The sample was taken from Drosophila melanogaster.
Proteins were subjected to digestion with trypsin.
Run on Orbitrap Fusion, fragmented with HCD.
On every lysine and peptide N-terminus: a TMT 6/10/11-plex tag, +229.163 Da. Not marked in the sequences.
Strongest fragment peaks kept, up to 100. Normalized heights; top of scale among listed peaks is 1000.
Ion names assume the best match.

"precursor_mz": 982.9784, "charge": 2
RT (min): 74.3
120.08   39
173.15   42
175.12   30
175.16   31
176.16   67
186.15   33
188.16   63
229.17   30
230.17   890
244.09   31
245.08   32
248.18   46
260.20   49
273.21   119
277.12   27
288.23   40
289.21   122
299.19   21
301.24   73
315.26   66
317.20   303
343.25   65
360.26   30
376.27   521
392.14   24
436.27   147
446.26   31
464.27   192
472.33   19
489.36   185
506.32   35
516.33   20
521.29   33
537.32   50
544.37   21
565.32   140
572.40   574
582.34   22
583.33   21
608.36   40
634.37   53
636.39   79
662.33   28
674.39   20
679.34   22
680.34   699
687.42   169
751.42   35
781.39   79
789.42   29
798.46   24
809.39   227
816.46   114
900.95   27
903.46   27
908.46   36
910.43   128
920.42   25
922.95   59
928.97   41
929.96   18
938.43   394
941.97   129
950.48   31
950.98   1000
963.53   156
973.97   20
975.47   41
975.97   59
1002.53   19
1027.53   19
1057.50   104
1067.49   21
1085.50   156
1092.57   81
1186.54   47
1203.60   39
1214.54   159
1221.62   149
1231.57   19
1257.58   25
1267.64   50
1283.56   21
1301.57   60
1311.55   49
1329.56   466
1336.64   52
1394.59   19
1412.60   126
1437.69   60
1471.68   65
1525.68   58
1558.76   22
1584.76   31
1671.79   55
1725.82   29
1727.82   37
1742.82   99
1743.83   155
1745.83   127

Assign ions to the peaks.
- y(1) +K, 376.27
- y(2) +I, 489.36
- y(3) +M[+15.9949], 636.39
- y(4) +D, 751.42
- y(6) +FE, 1027.53
- b(1) +S, 317.20
- b(2) +F, 464.27
- b(3) +T, 565.32
- b(4) +D, 680.34
- b(5) +E, 809.39
- b(6) +E, 938.43
- b(7) +F, 1085.50
- b(8) +E, 1214.54
- b(9) +D, 1329.56
- y(2)-17, 472.33
- y(3)-64, 572.40
- y(4)-64, 687.42
- y(5)-64, 816.46
- y(6)-64, 963.53
- y(7)-64, 1092.57
- y(8)-64, 1221.62
- y(9)-64, 1336.64
- y(10)-64, 1437.69
- y(11)-64, 1584.76
- b(2)-18, 446.26
- b(4)-18, 662.33
- b(6)-18, 920.42
- b(7)-18, 1067.49
- b(9)-18, 1311.55
- b(10)-64, 1412.60
- b(11)-64, 1525.68
- a(1), 289.21
- a(2), 436.27
- a(3), 537.32
- a(5), 781.39
- a(6), 910.43
- a(7), 1057.50
- a(8), 1186.54
- a(9), 1301.57
- precursor-64(2+), 950.98
- precursor-18(2+), 973.97
- internal-FED, 392.14
- immonium F, 120.08
- cleaved tag, 230.17

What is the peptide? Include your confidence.
SFTDEEFEDM[+15.9949]IK
Match probability: 99%

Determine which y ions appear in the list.
y1, y2, y3, y4 and y6.